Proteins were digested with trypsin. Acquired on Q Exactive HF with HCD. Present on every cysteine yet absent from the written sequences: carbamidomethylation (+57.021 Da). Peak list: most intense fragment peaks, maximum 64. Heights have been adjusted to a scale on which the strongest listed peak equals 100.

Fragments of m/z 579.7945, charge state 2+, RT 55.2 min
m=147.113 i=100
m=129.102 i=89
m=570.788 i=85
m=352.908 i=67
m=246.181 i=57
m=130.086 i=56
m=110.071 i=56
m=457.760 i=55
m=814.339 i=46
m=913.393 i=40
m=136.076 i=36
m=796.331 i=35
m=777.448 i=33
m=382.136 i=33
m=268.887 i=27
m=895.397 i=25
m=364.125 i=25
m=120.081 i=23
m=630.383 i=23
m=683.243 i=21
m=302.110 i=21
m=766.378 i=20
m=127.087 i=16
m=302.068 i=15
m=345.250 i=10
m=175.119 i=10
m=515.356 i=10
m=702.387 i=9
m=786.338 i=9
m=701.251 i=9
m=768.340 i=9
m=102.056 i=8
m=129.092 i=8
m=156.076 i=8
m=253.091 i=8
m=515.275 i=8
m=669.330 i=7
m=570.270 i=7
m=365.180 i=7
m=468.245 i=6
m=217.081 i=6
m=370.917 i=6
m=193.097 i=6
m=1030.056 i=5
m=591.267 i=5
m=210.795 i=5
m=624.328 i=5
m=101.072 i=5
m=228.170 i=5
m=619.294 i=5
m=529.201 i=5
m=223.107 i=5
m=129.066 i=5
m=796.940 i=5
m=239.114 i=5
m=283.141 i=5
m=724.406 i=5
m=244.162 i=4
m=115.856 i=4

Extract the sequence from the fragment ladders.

The precursor appears at m/z 579.7945 with charge 2+; its neutral mass is 1157.574 Da.

Start at 19.018 (water plus a proton) and follow the y series from the C-terminus:
y1 147.113: +128.095 = K
y2 246.181: +99.068 = V
y3 345.250: +99.069 = V
y5 515.356: +170.106 = a gap that may be A + V, or G + L/I (this step gives no order)
y6 630.383: +115.027 = D
y7 777.448: +147.065 = F
From the last y ion to the intact peptide (MH+): 381.13 = a stretch that the mass alone does not identify

b ladder, read from the N-terminal end, beginning with a proton (1.007):
b? 382.136: +381.129 = a stretch that the mass alone does not identify
b? 529.201: +147.065 = F
b? 701.251: +172.050 = a gap that may be D + G (this step gives no order)
b? 814.339: +113.088 = L/I
From the last b ion up to MH+ less water: 326.23 = a stretch that the mass alone does not identify

Given the precursor mass, the b ion at 701.251 and the y ion at 515.356 break bonds that are 57.02 apart: G

These steps get as far as [gap 381.129]FDGLVVK, leaving the gaps open. L = Leu or Ile.

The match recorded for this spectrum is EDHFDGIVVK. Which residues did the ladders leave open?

- EDH: calculated 381.128, observed 381.129
Its calculated mass is 1157.572 Da, and the precursor gives 1157.574.

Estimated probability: 99%
Peak assignments: 147.113 y1, 129.102 y1-H2O, 570.788 precursor-H2O 2+, 246.181 y2, 130.086 y1-NH3, 110.071 Imm-H, 457.760 y8 2+, 814.339 b7, 796.331 b7-H2O, 777.448 y7, 382.136 b3, 895.397 b8-H2O, 364.125 b3-H2O, 120.081 Imm-F, 630.383 y6, 683.243 b6-H2O, 345.250 y3, 515.356 y5, 786.338 a7, 701.251 b6, 102.056 a1, 253.091 int. DH, 515.275 y9 2+, 217.081 a2, 228.170 y2-H2O, 529.201 b4